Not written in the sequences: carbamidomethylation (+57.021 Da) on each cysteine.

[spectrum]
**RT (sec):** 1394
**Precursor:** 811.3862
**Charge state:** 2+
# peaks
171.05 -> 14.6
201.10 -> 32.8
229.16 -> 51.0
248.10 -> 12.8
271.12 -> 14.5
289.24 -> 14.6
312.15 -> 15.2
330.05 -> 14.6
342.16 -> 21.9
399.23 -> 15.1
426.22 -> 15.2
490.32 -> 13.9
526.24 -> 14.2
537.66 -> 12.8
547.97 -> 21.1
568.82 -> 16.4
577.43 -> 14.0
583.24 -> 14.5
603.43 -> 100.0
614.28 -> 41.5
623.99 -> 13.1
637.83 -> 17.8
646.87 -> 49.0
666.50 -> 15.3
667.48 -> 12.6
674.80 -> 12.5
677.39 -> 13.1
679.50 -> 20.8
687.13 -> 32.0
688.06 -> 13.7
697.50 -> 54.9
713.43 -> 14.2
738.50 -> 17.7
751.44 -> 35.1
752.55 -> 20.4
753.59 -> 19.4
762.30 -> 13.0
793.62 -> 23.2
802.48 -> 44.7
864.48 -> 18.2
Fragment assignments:
| m/z | ion |
|---|---|
| 201.10 | a2 |
| 229.16 | b2 |
| 271.12 | y3-H2O |
| 289.24 | y3 |
| 312.15 | b3-H2O |
| 330.05 | b3 |
| 399.23 | b4-H2O |
| 426.22 | y4 |
| 490.32 | y9++ |
| 603.43 | y11++ |
| 614.28 | y6 |
| 646.87 | y12++ |
| 697.50 | y13++ |
| 738.50 | b14++ |
| 751.44 | y7 |
| 752.55 | y7 M+1 |
| 802.48 | prec-H2O++ |
| 864.48 | y8 |
Putative peptide: VETSPEDIHGMHAAK (confident, 99%)
PTMs: none; Formula: C68H108N20O24S; Share of listed intensity explained: 61%; Bond coverage: 10 of 14; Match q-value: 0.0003; Order taken from the database: V1-E2, P5-E6, G10-M11

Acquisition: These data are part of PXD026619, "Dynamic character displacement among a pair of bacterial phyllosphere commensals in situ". Species listed for the study: Rhizobium sp. Leaf68 and Sphingomonas sp. Leaf257. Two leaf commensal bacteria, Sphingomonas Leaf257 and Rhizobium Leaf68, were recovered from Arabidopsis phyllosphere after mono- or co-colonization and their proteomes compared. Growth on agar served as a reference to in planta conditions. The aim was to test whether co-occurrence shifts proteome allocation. Cell pellets lysed in urea with sonication, reduced, alkylated, trypsin digested, C18 desalted; analysed by nanoUPLC on Orbitrap Fusion Tribrid, 3% ACN/0.1% FA resolubilization. The peptides come from proteins digested with trypsin. Data were collected with HCD fragmentation on Orbitrap Fusion. Fragment tolerance: 0.5 m/z.